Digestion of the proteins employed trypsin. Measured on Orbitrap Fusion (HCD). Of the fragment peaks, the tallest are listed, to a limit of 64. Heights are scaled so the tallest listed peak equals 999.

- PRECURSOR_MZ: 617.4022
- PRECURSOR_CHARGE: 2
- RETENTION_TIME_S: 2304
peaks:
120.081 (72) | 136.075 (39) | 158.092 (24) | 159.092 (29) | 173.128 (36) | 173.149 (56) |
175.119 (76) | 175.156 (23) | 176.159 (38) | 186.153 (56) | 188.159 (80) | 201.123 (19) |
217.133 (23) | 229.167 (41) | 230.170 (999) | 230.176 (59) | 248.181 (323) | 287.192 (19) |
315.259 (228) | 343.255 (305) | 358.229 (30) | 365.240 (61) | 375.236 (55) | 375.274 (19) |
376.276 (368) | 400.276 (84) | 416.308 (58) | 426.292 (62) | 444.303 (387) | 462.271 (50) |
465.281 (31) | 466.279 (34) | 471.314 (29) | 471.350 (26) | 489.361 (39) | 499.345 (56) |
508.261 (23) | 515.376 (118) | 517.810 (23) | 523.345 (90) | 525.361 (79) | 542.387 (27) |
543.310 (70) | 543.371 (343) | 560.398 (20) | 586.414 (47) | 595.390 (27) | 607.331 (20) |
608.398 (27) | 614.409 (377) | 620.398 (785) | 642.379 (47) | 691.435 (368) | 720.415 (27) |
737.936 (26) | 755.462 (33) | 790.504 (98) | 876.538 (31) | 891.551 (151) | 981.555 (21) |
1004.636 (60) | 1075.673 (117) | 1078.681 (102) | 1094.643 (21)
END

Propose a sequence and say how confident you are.
(tmt)-LTVAPFK(tmt) (99%)

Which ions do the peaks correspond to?
  230.170 intact tag
  620.398 y3
  444.303 b2
  614.409 b4
  376.276 y1
  691.435 y4
  543.371 b3
  343.255 b1
  315.259 a1
  891.551 y6
  515.376 a3
  790.504 y5
  523.345 y2
  525.361 b3-H2O
  120.081 immonium F
  426.292 b2-H2O
  416.308 a2
  586.414 a4
  173.128 int. TV-CO
  608.398 precursor-H2O 2+
  201.123 int. TV

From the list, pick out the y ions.
y1, y2, y3, y4, y5 and y6.